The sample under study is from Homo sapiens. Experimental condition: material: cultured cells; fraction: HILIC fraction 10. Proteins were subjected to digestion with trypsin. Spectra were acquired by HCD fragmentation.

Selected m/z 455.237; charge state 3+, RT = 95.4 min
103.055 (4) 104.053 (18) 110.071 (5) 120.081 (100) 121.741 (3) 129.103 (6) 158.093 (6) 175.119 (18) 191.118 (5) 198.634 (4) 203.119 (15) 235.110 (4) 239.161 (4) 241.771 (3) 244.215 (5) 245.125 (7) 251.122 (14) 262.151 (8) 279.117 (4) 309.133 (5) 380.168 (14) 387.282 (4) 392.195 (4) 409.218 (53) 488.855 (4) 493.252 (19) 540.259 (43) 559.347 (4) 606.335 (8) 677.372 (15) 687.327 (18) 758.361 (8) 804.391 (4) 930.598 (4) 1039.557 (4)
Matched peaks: [(175.119, "y1 +R"), (262.151, "y2 +S"), (409.218, "y3 +F"), (540.259, "y4 +M"), (687.327, "y5 +F"), (758.361, "y6 +A"), (309.133, "b3 +NGH"), (380.168, "b4 +A"), (493.252, "b5 +L"), (606.335, "b6 +L"), (677.372, "b7 +A"), (158.093, "y1-NH3"), (245.125, "y2-NH3"), (392.195, "y3-NH3"), (251.122, "internal FM-CO"), (279.117, "internal FM"), (104.053, "imm(M)"), (110.071, "imm(H)"), (120.081, "imm(F)")]
Candidate peptides:
  NGHALLAFMFSR: very high
Molecular formula: C62H94N18O15S | Theoretical neutral mass: 1362.6867 Da | From protein: Protein TANC1 (TANC1, Q9C0D5) | Protein positions: 838-849 | Observed mass: 1362.689 Da | Order not fixed by the main ion series: N1-H3